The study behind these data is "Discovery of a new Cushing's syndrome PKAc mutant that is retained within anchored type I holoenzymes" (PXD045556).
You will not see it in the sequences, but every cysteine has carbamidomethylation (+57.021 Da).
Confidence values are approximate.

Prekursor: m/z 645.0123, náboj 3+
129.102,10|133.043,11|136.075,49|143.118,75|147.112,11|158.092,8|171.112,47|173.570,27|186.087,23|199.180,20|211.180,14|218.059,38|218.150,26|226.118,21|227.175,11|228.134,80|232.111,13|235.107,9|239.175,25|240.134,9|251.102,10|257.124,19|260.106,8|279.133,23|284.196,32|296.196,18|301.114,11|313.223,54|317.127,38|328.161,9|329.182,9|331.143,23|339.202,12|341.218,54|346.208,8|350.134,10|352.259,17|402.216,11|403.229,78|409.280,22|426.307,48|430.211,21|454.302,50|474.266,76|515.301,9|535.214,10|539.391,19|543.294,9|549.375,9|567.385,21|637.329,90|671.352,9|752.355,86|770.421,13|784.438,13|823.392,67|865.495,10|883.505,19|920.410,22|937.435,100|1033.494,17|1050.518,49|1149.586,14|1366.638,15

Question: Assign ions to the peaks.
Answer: 147.112 y1 +K, 218.150 y2 +A, 346.208 y3 +Q, 403.229 y4 +G, 474.266 y5 +A, 637.329 y6 +Y, 752.355 y7 +D, 823.392 y8 +A, 937.435 y9 +N, 1050.518 y10 +L, 1149.586 y11 +V, 1366.638 y13 +GC, 171.112 b2 +GL, 228.134 b3 +G, 341.218 b4 +L, 454.302 b5 +L, 567.385 b6 +I, 784.438 b8 +GC, 883.505 b9 +V, 129.102 y1-H2O, 329.182 y3-NH3, 920.410 y9-NH3, 1033.494 y10-NH3, 549.375 b6-H2O, 865.495 b9-H2O, 143.118 a2, 313.223 a4, 426.307 a5, 539.391 a6, 158.092 int(NA-CO), 186.087 int(NA), 199.180 int(LL-CO), 218.059 int(GC), 227.175 int(LL), 232.111 int(CV-CO), 235.107 int(YA), 257.124 int(AGQ), 260.106 int(CV), 284.196 int(LGL), 301.114 int(NAD), 317.127 int(GCV), 328.161 int(AGQA), 331.143 int(IGC), 350.134 int(ADY), 430.211 int(IGCV), 133.043 C(cam) immonium, 136.075 Y immonium

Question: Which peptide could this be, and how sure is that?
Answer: GLGLLIGCVLNADYAGQAK
Chance of being right: 0.99

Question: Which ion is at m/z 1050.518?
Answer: It is y10 at m/z 1050.518: the last 10 residues (LNADYAGQAK), charge 1+.

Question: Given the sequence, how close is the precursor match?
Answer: The calculated m/z equals 645.0119; accordingly, the error equals +0.6 ppm.

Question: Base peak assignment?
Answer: The identity of the m/z 937.435 peak is y9: the last 9 residues (NADYAGQAK), charge 1+.